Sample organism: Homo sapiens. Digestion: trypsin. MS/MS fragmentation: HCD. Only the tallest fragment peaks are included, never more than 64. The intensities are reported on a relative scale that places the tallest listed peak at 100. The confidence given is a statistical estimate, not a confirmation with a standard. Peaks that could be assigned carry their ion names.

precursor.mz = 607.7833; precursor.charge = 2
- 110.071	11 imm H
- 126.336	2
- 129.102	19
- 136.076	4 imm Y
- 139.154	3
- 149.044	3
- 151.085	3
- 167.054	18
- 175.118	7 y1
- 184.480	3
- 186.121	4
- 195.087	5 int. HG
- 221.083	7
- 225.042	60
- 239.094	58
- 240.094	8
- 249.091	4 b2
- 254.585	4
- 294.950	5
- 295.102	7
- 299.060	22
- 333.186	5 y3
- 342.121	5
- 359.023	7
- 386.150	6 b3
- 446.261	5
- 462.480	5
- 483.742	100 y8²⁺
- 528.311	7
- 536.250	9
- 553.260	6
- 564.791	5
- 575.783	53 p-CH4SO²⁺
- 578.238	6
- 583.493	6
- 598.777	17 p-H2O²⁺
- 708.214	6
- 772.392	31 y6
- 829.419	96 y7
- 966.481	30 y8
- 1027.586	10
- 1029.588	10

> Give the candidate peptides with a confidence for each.
M[Oxidation]THGYYLASR
Assignment confidence: high